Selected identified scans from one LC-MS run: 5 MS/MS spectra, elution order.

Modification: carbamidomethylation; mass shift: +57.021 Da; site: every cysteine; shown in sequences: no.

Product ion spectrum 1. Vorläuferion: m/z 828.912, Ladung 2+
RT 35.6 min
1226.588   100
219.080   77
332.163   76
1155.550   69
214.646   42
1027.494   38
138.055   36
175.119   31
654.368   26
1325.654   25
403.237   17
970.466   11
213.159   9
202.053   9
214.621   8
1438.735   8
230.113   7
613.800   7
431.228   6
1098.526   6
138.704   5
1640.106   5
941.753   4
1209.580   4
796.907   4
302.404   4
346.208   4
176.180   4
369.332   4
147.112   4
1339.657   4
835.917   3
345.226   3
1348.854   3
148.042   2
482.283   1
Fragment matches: y1 +R = 175.119, y3 +AV = 345.226, y4 +H = 482.283, y6 +TA = 654.368, y9 +SND = 970.466, y10 +G = 1027.494, y11 +A = 1098.526, y12 +G = 1155.550, y13 +A = 1226.588, y13(2+) = 613.800, y14 +V = 1325.654, y15 +L = 1438.735, b2 +AM(+15.99) = 219.080, b3 +L = 332.163, b4 +V = 431.228, a4 = 403.237, precursor-64(2+) = 796.907, int(LV) = 213.159
Rank 1: AM(+15.99)LVAGAGSNDTAHAVR (confidence 99%)

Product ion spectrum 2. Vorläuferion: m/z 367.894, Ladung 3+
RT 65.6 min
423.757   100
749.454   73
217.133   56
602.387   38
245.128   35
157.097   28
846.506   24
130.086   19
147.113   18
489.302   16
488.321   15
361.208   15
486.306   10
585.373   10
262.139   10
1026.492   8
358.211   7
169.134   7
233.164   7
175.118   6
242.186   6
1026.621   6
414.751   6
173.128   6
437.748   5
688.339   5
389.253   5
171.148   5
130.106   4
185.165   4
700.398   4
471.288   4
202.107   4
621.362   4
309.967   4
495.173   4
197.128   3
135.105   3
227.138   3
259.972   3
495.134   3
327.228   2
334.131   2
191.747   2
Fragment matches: y1 +K = 147.113, y2 +D = 262.139, y3 +V = 361.208, y4 +K = 489.302, y5 +L = 602.387, y6 +F = 749.454, y7 +P = 846.506, y7(2+) = 423.757, b2 +GV = 157.097, y1-17 = 130.086, y4-18 = 471.288, y7-18(2+) = 414.751, int(VP-28) = 169.134, int(VP) = 197.128, int(PF-28) = 217.133, int(LK) = 242.186, int(PF) = 245.128, int(PFL) = 358.211, int(FLK) = 389.253, int(PFLK) = 486.306, int(FLKV) = 488.321, int(PFLKV) = 585.373, int(PFLKVD) = 700.398
Rank 1: GVVPFLKVDK (confidence 99%)

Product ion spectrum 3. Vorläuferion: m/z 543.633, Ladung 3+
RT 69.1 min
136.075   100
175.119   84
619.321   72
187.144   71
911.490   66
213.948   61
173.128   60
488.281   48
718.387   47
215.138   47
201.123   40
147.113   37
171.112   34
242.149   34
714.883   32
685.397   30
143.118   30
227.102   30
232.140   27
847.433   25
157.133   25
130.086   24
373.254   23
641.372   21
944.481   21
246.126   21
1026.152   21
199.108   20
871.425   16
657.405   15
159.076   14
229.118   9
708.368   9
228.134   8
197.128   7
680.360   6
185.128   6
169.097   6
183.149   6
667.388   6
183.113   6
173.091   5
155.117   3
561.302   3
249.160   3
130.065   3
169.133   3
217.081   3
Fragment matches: y1 +R = 175.119, y3 +VV = 373.254, y4 +D = 488.281, y5 +M = 619.321, y6 +V = 718.387, y7 +E = 847.433, y8 +P = 944.481, b3 +GGL = 228.134, b7 = 685.397, b9 +PE = 911.490, b7-18 = 667.388, a7 = 657.405
Rank 1: GGLRVTTPEVMDVVR (confidence 99%)

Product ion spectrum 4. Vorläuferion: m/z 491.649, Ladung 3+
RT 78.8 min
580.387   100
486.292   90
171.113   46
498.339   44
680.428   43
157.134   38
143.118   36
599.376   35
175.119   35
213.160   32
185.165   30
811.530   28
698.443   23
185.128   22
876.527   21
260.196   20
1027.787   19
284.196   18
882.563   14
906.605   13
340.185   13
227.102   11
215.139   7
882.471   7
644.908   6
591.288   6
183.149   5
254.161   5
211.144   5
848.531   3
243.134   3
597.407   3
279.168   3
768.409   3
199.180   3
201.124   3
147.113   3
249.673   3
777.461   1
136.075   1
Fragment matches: y1 +R = 175.119, y4 +PIL = 498.339, y4(2+) = 249.673, y5 +V = 597.407, y8 +PIV = 906.605, y10(2+) +PR = 580.387, y11(2+) +E = 644.908, y12(2+) +A = 680.428, b2 +LA = 185.128, b7 = 777.461, b8 +V = 876.527, a2 = 157.134, a8 = 848.531, int(PI-28) = 183.149, int(IV-28) = 185.165, int(PI) = 211.144, int(IV) = 213.160, int(EP) = 227.102, int(PR) = 254.161
Rank 1: LAEPRPIVVPILR (confidence 99%)

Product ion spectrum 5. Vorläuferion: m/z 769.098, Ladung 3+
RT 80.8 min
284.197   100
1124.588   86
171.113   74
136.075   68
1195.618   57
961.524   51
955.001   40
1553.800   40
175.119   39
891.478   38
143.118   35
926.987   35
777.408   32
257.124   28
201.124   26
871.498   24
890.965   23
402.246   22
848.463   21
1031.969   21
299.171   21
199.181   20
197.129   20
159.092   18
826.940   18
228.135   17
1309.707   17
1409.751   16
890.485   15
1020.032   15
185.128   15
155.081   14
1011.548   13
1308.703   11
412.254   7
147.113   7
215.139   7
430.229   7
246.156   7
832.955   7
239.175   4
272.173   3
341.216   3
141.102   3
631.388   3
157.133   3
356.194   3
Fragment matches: y1 +R = 175.119, y2 +A = 246.156, y4 +GV = 402.246, y6 +TK = 631.388, y8 +CV = 890.485, y9 +A = 961.524, y10 +Y = 1124.588, y11 +A = 1195.618, y12 +L = 1308.703, y13 +T = 1409.751, y15 +GS = 1553.800, y15(2+) = 777.408, y16(2+) +V = 826.940, y18(2+) +GA = 890.965, y20(2+) +GA = 955.001, y21(2+) +I = 1011.548, b2 +VA = 171.113, b3 +I = 284.197, a2 = 143.118, int(AI-28) = 157.133, int(AI) = 185.128, int(TL-18) = 197.129, int(VT) = 201.124, int(TL) = 215.139, int(GAV) = 228.135, int(GAGA) = 257.124, int(IGAG) = 299.171, immonium Y = 136.075, y12 isotope = 1309.707
Rank 1: VAIIGAGAVGSTLAYACVTKGVAR (confidence 99%)

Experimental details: Protease: trypsin. Instrument of acquisition: Q Exactive.